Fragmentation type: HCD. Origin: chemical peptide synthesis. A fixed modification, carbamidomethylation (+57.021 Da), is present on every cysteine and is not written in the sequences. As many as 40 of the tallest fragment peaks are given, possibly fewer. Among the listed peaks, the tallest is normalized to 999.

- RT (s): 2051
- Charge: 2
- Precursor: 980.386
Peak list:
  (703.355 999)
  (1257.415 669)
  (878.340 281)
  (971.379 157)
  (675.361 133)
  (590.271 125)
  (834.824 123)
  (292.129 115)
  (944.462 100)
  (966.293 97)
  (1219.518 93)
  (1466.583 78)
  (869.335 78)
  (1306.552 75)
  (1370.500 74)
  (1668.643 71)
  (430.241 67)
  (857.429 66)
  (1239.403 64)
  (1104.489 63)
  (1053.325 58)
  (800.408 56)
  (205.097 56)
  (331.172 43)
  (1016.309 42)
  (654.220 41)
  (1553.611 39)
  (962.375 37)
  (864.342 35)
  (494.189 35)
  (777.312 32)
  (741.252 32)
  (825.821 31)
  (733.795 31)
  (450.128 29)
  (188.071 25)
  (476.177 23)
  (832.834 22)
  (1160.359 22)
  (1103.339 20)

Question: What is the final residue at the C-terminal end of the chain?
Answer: Tryptophan, i.e. W.

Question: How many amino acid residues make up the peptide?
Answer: Residue count: 17.

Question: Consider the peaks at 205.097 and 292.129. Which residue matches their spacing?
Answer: Subtraction gives 87.032, which matches the residue mass of serine (S) (87.032).

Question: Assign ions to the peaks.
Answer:
205.10,y1 +W
292.13,y2 +S
494.19,y4 +SD
654.22,y5 +C
741.25,y6 +S
1016.31,y8 +CD
1103.34,y9 +S
1160.36,y10 +G
1257.42,y11 +P
1370.50,y12 +L
331.17,b3 +SSR
430.24,b4 +V
590.27,b5 +C
703.36,b6 +L
800.41,b7 +P
857.43,b8 +G
944.46,b9 +S
1104.49,b10 +C
1219.52,b11 +D
1306.55,b12 +S
1466.58,b13 +C
733.80,b13++
1553.61,b14 +S
777.31,b14++
1668.64,b15 +D
834.82,b15++
878.34,b16++ +S
476.18,y4-H2O
1239.40,y11-H2O
825.82,b15-H2O++
869.34,b16-H2O++
675.36,a6
971.38,parent-H2O++
450.13,internal SCDS

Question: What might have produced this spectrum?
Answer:
  SSRVCLPGSCDSCSDSW | 99%

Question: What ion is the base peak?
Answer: The identity of the m/z 703.355 peak is b6: the first 6 residues (SSRVCL), charge 1+.

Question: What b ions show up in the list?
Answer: b3, b4, b5, b6, b7, b8, b9, b10, b11, b12, b13, b14, b15 and b16.

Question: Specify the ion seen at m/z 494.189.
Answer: The ion y4 gives the peak at m/z 494.189; it corresponds to the last 4 residues (SDSW), charge 1+.

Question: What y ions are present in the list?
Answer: y1, y2, y4, y5, y6, y8, y9, y10, y11 and y12.